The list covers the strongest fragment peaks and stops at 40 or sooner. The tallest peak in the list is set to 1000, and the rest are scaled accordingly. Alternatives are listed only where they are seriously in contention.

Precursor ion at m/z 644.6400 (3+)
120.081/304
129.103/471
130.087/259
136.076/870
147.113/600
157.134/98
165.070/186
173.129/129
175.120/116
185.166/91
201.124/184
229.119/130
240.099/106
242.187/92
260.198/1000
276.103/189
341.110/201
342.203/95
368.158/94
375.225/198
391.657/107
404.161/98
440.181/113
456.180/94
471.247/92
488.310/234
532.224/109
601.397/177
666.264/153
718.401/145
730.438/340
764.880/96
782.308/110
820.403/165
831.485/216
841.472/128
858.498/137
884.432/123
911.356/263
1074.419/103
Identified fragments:
129.103 → y1-H2O
130.087 → y1-NH3
136.076 → immonium Y
147.113 → y1
201.124 → internal LD-CO
229.119 → internal LD
242.187 → y2-H2O
260.198 → y2
276.103 → b2
342.203 → internal LLD
375.225 → y3
404.161 → b3
471.247 → internal ELLD
488.310 → y4
532.224 → b4
601.397 → y5
730.438 → y6
764.880 → y12²⁺
782.308 → b6
820.403 → y13-NH3²⁺
841.472 → y7-NH3
858.498 → y7
884.432 → y14-NH3²⁺
911.356 → b7
1074.419 → b8
Putative IDs: {"M[+15.9949]QQQLDEYQELLDIK and a sodium ion in place of a proton (+21.982 Da), position not fixed by the fragments": "probable, 90%"}
Organism: Homo sapiens; Measured neutral mass: 1930.898 Da

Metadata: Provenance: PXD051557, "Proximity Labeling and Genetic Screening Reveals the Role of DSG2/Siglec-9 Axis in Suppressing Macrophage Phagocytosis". Sample origin: Homo sapiens. Sample conditions: strain: A375 melanoma cell line; material: cells; extract: streptavidin enrichment of biotinylated proteins. The proteins were cleaved with trypsin. Instrument and fragmentation method: Q Exactive, HCD.